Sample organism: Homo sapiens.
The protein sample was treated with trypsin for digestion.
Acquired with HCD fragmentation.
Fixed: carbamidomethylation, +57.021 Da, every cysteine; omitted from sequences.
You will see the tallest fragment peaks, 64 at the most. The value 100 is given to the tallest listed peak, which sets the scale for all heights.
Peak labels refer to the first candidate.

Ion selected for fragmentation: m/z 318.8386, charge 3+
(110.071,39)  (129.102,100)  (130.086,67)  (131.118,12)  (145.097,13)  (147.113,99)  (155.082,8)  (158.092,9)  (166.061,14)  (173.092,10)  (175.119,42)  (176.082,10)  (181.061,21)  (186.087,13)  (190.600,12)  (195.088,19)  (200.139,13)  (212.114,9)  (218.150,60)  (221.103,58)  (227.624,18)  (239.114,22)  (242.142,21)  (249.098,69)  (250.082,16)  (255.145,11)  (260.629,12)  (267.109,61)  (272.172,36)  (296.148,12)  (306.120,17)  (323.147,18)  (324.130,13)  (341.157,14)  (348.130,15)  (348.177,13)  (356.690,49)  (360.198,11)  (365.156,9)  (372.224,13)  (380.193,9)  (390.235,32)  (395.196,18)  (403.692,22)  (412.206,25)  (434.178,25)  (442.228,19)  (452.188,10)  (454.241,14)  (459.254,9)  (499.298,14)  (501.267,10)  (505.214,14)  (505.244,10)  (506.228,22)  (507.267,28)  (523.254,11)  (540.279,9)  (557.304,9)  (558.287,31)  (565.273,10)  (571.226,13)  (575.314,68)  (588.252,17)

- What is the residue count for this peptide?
  The peptide is 9 residues long.

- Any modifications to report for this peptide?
  No.

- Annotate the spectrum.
  147.113 y1; 218.150 y2; 390.235 y4; 575.314 y6; 356.690 y7++; 380.193 b3; 190.600 b3++; 565.273 b5; 129.102 y1-H2O; 130.086 y1-NH3; 200.139 y2-H2O; 372.224 y4-H2O; 501.267 y5-NH3; 557.304 y6-H2O; 558.287 y6-NH3; 348.177 y7-NH3++; 412.206 y8-H2O++; 306.120 int(EHG-H2O); 323.147 int(HGQ); 324.130 int(EHG); 452.188 int(EHGQ); 110.071 immonium H

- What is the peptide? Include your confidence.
    LEHGQATAK - 0.99

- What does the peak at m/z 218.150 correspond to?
  Identity of m/z 218.150: y2 - the last 2 residues (AK), charge 1+.